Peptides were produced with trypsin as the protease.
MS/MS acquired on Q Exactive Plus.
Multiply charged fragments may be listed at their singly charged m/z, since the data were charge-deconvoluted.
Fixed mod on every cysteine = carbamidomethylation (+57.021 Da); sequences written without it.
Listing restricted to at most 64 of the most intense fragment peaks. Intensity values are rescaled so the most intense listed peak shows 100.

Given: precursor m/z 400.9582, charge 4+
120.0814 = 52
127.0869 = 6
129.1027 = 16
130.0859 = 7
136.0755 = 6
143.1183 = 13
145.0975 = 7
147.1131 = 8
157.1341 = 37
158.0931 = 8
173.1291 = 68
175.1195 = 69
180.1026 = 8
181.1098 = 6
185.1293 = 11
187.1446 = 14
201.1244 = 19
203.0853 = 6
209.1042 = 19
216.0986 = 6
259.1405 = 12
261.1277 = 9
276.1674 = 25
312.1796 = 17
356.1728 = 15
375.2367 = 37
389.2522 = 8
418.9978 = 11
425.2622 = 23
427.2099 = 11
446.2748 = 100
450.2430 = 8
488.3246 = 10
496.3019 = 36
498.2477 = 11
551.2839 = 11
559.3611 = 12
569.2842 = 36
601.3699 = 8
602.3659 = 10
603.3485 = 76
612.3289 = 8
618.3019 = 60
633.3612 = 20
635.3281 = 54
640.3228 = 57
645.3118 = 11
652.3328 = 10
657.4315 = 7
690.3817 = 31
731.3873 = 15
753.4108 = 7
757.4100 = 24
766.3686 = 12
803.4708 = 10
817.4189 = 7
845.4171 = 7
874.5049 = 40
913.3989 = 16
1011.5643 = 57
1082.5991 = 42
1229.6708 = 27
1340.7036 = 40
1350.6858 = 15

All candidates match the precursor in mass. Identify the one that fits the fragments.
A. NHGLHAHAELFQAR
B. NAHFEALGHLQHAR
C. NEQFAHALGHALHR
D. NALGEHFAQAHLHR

C = NEQFAHALGHALHR. Matched b and y ions by option: 1 for A, 1 for B, 11 for C and 5 for D.

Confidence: 99%
Matched peaks:
120.0814  Imm-F
158.0931  y1-17
175.1195  y1
216.0986  a2
312.1796  y2
356.1728  int. FAH
425.2622  y3
427.2099  int. FAHA
496.3019  y4
633.3612  y5
690.3817  y6
803.4708  y7
874.5049  y8
1011.5643  y9
1082.5991  y10
1229.6708  y11
1340.7036  y12-17